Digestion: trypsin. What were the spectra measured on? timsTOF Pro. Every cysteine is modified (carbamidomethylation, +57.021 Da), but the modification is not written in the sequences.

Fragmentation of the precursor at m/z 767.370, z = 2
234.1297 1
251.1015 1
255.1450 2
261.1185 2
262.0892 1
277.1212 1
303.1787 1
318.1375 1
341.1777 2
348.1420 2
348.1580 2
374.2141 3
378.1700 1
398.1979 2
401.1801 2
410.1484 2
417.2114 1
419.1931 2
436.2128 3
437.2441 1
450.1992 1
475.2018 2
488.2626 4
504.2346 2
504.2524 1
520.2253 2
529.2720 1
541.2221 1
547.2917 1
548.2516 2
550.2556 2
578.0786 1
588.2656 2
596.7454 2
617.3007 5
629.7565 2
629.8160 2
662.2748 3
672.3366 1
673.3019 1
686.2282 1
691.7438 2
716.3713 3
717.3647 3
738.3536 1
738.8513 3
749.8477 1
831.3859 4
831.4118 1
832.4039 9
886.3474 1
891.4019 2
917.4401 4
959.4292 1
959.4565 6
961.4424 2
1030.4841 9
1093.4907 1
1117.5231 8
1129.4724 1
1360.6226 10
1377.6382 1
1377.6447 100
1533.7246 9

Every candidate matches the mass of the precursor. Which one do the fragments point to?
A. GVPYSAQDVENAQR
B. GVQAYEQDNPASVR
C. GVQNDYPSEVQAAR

A, which is GVPYSAQDVENAQR.

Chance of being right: 0.99
Assignments: 303.18 = y2+, 374.21 = y3+, 488.26 = y4+, 617.30 = y5+, 716.37 = y6+, 831.39 = y7+, 959.46 = y8+, 1030.48 = y9+, 1117.52 = y10+, 1377.64 = y12+, 738.85 = y13++, 417.21 = b4+, 504.25 = b5+, 917.44 = b9+, 550.26 = y10-H2O++, 1360.62 = y12-NH3+, 1533.72 = precursor+, 348.16 = PYS internal, 419.19 = PYSA internal, 450.20 = YSAQ internal, 662.27 = PYSAQD internal